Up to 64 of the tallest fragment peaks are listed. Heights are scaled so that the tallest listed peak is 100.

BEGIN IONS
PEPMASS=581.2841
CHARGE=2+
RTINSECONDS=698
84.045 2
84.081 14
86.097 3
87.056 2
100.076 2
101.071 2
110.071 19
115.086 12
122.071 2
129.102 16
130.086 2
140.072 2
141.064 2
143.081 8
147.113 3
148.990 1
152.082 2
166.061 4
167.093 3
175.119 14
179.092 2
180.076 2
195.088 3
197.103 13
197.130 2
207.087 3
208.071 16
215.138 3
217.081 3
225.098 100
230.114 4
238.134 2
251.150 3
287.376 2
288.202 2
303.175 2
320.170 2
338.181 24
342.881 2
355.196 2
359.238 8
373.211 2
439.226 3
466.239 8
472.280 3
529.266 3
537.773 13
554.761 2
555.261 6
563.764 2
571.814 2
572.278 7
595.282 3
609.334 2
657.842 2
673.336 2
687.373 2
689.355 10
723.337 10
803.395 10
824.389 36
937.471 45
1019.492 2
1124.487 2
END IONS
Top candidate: SHLTQEYQR
Chance of being right: 0.99
Alternative assignments: none
Mods: none
Elemental formula: C49H76N16O17
Error: -3.3 ppm
Explained intensity: 65%
Bond coverage: 8 of 8
Marked peaks: {"y1": 175.119, "y2": 303.175, "y3": 466.239, "y4": 595.282, "y5": 723.337, "y6": 824.389, "y7": 937.471, "y8 2+": 537.773, "b2": 225.098, "b3": 338.181, "b4": 439.226, "b2-H2O": 207.087, "b3-H2O": 320.170, "a2": 197.103, "prec-H2O 2+": 572.278, "int. LT-H2O": 197.130, "int. LT": 215.138, "int. TQ": 230.114, "int. HL": 251.150, "E-H2O immonium": 84.045, "L/I immonium": 86.097, "Q immonium": 101.071, "H immonium": 110.071}

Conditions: The sample was sourced from Homo sapiens. Conditions of this sample: method: label-free. The sample was digested using trypsin. Tandem mass spectra were obtained by HCD.